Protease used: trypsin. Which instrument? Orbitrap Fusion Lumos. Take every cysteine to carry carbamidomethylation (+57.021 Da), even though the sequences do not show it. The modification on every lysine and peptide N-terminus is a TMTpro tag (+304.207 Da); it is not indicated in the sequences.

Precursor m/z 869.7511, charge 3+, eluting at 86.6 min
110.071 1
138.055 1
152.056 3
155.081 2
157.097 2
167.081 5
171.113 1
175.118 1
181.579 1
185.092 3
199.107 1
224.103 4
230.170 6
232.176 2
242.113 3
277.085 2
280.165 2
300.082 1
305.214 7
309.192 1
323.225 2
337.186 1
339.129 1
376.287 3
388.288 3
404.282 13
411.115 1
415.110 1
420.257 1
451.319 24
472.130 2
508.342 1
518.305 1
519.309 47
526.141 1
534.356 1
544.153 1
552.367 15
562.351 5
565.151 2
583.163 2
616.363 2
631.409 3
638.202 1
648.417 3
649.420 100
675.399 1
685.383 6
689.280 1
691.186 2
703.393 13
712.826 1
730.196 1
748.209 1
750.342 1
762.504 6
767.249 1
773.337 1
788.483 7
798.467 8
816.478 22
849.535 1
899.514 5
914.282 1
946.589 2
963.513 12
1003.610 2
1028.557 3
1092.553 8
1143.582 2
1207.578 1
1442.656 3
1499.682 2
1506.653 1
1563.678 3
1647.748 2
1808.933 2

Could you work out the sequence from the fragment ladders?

With m/z 869.7511 and charge 3+, the precursor has a neutral mass of 2606.231 Da.

Take water plus a proton (19.018) as the start and read the y series from the C-terminus:
y1 451.319: +432.301 = K(+304.21)
y2 552.367: +101.048 = T
y3 649.420: +97.053 = P
y4 762.504: +113.084 = L/I
y5 849.535: +87.031 = S
y6 946.589: +97.054 = P
y7 1003.610: +57.021 = G
Step from the last y ion to MH+: 1603.63 = a stretch that the mass alone does not identify

Starting from a proton (1.007), the b series reads from the N-terminus:
b1 404.282: +403.275 = V with the terminal +304.21
b2 519.309: +115.027 = D
b3 616.363: +97.054 = P
b4 703.393: +87.030 = S
b5 816.478: +113.085 = L/I
b6 963.513: +147.035 = M(+15.99)
b7 1092.553: +129.040 = E
b8 1207.578: +115.025 = D

From b 1207.578, y 1003.610 and the neutral mass: 397.06 = a stretch that the mass alone does not identify

So far the sequence reads VDPSLM(ox)ED<gap 397.06>GPSLPTK, with masses in place of the unread parts. L is written for L/I.

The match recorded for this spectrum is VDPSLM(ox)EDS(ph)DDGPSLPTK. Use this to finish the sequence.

Gap 397.06 -> S(ph)DD (397.052)
Calculated mass 2606.232 Da; observed 2606.231 Da.

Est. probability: 99%
Ion assignments: 155.081 internal GP; 157.097 internal PS-CO; 167.081 internal PS-H2O; 171.113 internal PT-CO; 185.092 internal PS; 199.107 internal PT; 224.103 internal GPS-H2O; 242.113 internal GPS; 277.085 internal M(ox)E; 305.214 cleaved tag; 376.287 a1+; 404.282 b1+; 451.319 y1+; 519.309 b2+; 534.356 y2-H2O+; 552.367 y2+; 616.363 b3+; 631.409 y3-H2O+; 649.420 y3+; 675.399 a4+; 685.383 b4-H2O+; 689.280 internal PSLM(ox)ED; 703.393 b4+; 762.504 y4+; 788.483 a5+; 798.467 b5-H2O+; 816.478 b5+; 849.535 y5+; 899.514 b6-CH4SO+; 946.589 y6+; 963.513 b6+; 1003.610 y7+; 1028.557 b7-CH4SO+; 1092.553 b7+; 1143.582 b8-CH4SO+; 1207.578 b8+; 1506.653 b11-H3PO4+; 1563.678 b12-H3PO4+